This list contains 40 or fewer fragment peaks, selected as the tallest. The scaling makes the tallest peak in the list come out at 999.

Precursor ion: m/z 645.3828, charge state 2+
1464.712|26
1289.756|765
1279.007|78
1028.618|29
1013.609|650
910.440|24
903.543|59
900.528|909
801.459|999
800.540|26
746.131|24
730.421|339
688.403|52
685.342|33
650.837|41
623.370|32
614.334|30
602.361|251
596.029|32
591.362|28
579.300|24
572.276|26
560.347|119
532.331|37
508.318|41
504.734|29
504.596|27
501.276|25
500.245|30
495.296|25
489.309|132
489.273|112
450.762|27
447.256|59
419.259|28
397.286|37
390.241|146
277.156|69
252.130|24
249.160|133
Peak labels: y7 (801.459) | y8 (900.528) | p (1289.756) | y9 (1013.609) | y6 (730.421) | y5 (602.361) | b3 (390.241) | a2 (249.160) | b4 (489.309) | b5 (560.347) | y4 (489.273) | b2 (277.156) | b6 (688.403) | b9 (1028.618) | y8 2+ (450.762)
Matches:
#1 YLIVAQLNLSR: firm
PTMs: none
Formula: C59H100N16O16
Monoisotopic mass: 1288.7503 Da
Bond coverage: 7 of 10
Organism: Mus musculus
Observed mass: 1288.751 Da
Order taken from the database: Y1-L2, N8-L9, S10-R11

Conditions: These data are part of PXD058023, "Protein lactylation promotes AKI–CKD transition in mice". Organism of origin: Mus musculus. Kidney tissue ground in liquid nitrogen and lysed in 8 M urea with deacetylase inhibitors (NAM, TSA). Proteins reduced with DTT, alkylated with iodoacetamide and digested with trypsin. Lactyl-lysine peptides enriched, analysed by LC-MS/MS on a timsTOF Pro. Recorded for this sample: material: kidney. The proteins underwent trypsin digestion. Acquisition instrument: timsTOF Pro. Note that fragments of known charge are reported as if singly charged.